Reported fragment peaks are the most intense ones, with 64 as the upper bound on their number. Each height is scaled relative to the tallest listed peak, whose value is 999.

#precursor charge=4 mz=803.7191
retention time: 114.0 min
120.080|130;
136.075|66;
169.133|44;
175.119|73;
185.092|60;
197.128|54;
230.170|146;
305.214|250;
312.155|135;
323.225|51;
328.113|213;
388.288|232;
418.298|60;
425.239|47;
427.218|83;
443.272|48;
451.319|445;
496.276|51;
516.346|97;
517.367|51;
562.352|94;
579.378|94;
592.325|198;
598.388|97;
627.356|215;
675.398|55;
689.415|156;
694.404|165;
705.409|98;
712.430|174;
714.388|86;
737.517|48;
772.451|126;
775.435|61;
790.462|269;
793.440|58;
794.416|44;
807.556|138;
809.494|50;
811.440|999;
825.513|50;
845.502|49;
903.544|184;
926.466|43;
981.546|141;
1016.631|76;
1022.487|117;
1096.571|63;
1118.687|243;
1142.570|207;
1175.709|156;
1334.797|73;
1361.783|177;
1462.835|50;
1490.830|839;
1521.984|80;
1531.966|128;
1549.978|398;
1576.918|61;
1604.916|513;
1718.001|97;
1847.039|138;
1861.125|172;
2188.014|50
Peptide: [+304.2071]-VLGDTLLTK[+304.2071]PVDIAADGLPSPNQLR (high, 98%)
Mods: a TMTpro tag on the N-terminus and a TMTpro tag on K9 | Formula: C131[13C]14H245N33[15N]4O43 | Calculated mass: 3210.8473 Da | Intensity explained: 39% | Backbone bonds with an ion: 14 of 24 | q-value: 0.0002 | Order not shown by the fragments: V1-L2, G3-D4, T8-K9, P10-D12, I13-A15, G17-L18, P21-Q23
Ion assignments: {"y1+": 175.119, "whole tag": 305.214, "PVD internal": 312.155, "PVDI internal": 425.239, "PVDIA internal": 496.276, "b2+": 517.367, "y5+": 627.356, "b4+": 689.415, "y6+": 714.388, "b5-H2O+": 772.451, "b5+": 790.462, "y7-NH3+": 794.416, "y7+": 811.440, "b6+": 903.544, "y9+": 981.546, "b7+": 1016.631, "y10+": 1096.571, "b23++": 1462.835, "a9+": 1521.984, "b9-H2O+": 1531.966, "b9+": 1549.978, "b12+": 1861.125}

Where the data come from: Material from Mus musculus was analysed. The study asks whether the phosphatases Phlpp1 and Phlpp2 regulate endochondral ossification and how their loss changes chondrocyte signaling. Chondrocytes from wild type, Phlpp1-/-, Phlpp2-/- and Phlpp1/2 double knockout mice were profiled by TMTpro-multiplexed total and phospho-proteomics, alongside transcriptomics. Sample conditions: material: chondrocytes; extract: total protein (unenriched); fraction: 01. The digesting enzyme was trypsin. Tandem mass spectra were obtained on Orbitrap Fusion Lumos.